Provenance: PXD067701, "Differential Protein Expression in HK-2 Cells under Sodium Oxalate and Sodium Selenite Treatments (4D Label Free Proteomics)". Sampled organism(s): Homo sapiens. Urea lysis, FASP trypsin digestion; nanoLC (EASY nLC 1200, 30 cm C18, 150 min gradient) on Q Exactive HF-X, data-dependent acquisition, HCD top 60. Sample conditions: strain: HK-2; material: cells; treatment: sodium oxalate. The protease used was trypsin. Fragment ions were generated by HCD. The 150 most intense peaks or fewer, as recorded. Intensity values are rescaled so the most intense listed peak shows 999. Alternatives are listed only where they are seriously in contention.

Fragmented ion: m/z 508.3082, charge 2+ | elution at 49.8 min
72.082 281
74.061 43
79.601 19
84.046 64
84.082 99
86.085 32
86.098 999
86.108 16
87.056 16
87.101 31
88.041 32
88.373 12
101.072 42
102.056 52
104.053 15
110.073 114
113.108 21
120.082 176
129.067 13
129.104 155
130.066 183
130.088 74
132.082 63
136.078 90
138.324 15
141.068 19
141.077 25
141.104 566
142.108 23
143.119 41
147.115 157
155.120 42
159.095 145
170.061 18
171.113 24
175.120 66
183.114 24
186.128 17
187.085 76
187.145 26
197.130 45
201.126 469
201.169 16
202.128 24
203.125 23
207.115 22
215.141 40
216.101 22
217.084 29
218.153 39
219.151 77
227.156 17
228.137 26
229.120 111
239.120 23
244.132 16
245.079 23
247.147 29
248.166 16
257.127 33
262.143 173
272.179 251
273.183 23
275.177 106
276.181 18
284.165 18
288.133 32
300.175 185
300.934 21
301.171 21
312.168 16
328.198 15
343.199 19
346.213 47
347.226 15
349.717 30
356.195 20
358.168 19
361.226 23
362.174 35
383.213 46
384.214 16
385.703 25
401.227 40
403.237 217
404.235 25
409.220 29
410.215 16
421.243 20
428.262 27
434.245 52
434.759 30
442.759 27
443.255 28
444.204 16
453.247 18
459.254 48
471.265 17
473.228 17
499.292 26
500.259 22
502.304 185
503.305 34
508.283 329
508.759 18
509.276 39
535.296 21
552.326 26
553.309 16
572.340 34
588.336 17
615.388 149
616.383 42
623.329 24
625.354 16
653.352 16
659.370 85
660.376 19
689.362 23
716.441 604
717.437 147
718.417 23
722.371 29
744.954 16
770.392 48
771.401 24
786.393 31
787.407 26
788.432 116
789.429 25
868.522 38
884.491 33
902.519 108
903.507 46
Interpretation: IWTLVGAGAK, probability 99%
Mods: none
Molecular formula: C48H78N12O12
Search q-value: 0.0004
Protein's organism: Homo sapiens
Termini: one end was not made by the enzyme
Assigned peaks:
72.082 Imm-V
74.061 Imm-T
84.082 Imm-K-NH3
86.098 Imm-L/I
87.101 Imm-L/I M+1
101.072 int GA-CO
129.067 int GA
129.104 y1-H2O
130.088 y1-NH3
147.115 y1
159.095 Imm-W
187.145 int TL-CO
197.130 int TL-H2O
201.126 y2-NH3
202.128 y2-NH3 M+1
215.141 int TL
218.153 y2
228.137 int VGA
257.127 int GAGA
272.179 a2
273.183 a2 M+1
275.177 y3
276.181 y3 M+1
300.175 b2
346.213 y4
349.717 y8-H2O^2
383.213 b3-H2O
384.214 b3-H2O M+1
401.227 b3
403.237 y5
442.759 y9-H2O^2
443.255 y9-NH3^2
502.304 y6
503.305 y6 M+1
615.388 y7
716.441 y8
902.519 y9